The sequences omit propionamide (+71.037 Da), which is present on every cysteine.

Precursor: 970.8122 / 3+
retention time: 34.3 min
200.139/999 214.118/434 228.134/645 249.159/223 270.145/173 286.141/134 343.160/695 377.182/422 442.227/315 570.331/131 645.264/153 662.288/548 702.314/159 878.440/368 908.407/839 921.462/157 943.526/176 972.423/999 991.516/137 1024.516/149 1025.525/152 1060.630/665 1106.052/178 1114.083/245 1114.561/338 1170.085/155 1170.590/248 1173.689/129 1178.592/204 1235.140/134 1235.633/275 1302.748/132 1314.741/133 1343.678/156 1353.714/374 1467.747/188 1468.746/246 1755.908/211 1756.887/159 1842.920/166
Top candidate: NVYINGIMYSPVSN(deam)TNEKDIYSFLK
Conf.: 20%
Not ruled out: NVYINGIMYSPVSNTN(deam)EKDIYSFLK 20%; none of these 60%
Positional isomers that this scan does not fully resolve.
Peak assignments, taking the likeliest candidate: 214.12 [b2], 377.18 [b3], 878.44 [y15^2+], 1755.91 [y15], 1842.92 [y16]

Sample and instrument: Enzyme used for proteolysis: trypsin. Precursors were fragmented using HCD; instrument: Orbitrap Exploris 240.